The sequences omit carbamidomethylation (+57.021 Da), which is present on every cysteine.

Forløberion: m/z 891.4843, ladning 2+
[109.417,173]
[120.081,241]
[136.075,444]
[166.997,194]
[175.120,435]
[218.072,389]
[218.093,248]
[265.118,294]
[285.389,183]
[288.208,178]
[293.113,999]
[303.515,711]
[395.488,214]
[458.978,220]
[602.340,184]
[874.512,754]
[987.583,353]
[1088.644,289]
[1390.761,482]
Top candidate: YEVSNTTIAIAW[Dioxidation]LLR - favoured
Neutral mass: 1780.954 Da
Annotated peaks:
ion	m/z
imm. Y	136.075
y1	175.120
a2	265.118
y2	288.208
b2	293.113
y4-17	602.340
y7	874.512
y8	987.583
y9	1088.644
y12	1390.761

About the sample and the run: This sample is of Cohnella sp. origin. Recorded for this sample: strain: 56 VKM B-36720; genome: JAZDQE000000000; material: culture supernatant (secretome); extract: in-gel tryptic digest. Proteins were proteolysed with trypsin. Acquisition details: instrument Q Exactive HF, fragmentation HCD.